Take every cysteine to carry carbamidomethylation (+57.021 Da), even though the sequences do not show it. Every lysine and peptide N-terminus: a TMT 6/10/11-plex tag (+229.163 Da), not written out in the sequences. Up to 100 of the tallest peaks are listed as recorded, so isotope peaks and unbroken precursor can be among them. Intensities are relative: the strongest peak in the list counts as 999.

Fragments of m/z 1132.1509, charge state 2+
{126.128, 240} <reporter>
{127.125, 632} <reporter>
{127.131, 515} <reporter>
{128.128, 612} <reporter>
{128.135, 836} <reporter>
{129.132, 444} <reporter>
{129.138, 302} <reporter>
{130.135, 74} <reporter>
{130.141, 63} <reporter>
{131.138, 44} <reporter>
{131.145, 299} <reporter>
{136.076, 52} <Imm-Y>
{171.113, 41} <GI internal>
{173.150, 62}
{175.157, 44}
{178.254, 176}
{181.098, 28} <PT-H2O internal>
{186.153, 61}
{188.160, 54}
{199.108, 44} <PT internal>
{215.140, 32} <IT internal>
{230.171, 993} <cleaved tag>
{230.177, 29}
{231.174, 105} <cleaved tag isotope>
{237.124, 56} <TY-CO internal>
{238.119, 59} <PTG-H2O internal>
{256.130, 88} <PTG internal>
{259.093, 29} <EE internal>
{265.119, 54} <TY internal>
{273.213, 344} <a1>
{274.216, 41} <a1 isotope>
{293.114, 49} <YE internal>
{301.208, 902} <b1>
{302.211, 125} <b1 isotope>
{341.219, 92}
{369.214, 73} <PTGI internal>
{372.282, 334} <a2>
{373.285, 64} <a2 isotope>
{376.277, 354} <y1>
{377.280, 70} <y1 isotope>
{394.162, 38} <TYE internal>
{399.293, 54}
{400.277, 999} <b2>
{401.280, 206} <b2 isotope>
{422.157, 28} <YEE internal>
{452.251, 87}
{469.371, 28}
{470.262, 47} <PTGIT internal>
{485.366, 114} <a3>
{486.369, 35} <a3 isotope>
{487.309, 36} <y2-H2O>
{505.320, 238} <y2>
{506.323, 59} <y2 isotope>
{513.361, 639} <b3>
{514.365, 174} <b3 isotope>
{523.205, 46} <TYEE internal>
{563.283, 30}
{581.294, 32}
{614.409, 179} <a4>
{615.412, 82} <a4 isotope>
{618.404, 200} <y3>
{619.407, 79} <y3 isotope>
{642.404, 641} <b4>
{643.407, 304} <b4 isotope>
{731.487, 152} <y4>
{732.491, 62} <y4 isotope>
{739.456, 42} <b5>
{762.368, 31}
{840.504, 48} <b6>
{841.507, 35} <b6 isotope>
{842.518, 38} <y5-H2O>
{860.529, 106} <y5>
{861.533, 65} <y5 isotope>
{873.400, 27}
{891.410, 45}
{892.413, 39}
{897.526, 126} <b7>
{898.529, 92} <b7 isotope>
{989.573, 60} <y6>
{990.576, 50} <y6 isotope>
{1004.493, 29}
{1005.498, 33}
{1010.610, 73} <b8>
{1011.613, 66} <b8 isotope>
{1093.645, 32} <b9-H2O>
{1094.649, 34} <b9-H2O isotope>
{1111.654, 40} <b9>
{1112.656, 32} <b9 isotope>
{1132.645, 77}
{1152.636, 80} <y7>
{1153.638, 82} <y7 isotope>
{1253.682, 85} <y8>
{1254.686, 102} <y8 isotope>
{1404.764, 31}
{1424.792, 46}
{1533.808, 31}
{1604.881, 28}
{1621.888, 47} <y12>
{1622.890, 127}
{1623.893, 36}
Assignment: AVLEPTGITYEELLEK (0.99)
Calculated monoisotopic mass: 2262.2765 Da
Bonds covered: 15 of 15
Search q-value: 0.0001
Protein match: Molybdopterin oxidoreductase (Dhaf_3471, B8FQ28)
Neutral mass: 2262.287 Da

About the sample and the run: The origin of the sample is Desulfitobacterium hafniense DCB-2. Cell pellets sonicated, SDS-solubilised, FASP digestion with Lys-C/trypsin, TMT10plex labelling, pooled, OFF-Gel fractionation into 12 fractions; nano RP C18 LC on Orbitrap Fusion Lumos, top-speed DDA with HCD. Experimental condition: strain: DCB-2; material: cells; extract: OFF-Gel peptide fraction; fraction: 01. The peptides result from digestion with trypsin. The instrument was Orbitrap Fusion Lumos, and the fragmentation method was HCD.